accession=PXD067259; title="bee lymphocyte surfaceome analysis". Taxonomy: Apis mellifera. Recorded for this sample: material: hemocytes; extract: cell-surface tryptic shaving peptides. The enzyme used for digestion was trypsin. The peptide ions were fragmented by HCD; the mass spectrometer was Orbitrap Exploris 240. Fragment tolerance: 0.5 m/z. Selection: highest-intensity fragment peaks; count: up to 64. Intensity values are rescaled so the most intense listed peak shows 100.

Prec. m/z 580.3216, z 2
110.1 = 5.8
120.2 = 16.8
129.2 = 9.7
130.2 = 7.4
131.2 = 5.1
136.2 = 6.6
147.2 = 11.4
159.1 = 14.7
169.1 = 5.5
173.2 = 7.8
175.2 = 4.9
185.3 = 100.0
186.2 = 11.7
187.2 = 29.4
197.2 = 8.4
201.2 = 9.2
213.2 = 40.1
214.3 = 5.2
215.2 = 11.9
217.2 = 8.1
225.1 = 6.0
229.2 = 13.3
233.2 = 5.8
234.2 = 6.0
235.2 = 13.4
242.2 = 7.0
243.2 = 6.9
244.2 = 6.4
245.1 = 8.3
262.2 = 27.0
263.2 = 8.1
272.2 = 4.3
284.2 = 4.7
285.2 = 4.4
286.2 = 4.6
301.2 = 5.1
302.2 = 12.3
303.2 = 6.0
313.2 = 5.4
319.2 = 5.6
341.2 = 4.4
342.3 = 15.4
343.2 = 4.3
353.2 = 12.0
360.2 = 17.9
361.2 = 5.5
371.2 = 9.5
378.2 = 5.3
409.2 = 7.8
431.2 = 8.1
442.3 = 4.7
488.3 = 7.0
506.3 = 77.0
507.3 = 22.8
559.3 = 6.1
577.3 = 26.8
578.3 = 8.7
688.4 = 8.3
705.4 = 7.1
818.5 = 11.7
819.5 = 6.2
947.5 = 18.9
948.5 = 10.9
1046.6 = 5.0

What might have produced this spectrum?
IVELQAPFDK (99%)

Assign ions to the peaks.
| m/z | ion |
|---|---|
| 185.3 | a2 |
| 506.3 | y4 |
| 213.2 | b2 |
| 262.2 | y2 |
| 577.3 | y5 |
| 507.3 | y4 isotope |
| 947.5 | y8 |
| 120.2 | imm(F) |
| 342.3 | b3 |
| 353.2 | y6^2 |
| 818.5 | y7 |
| 147.2 | y1 |
| 948.5 | y8 isotope |
| 129.2 | y1-H2O |
| 578.3 | y5 isotope |
| 688.4 | y6-NH3 |
| 245.1 | y2-NH3 |
| 409.2 | y3 |
| 705.4 | y6 |
| 488.3 | y4-H2O |
| 819.5 | y7 isotope |
| 559.3 | y5-H2O |
| 1046.6 | y9 |

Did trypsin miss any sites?
Zero.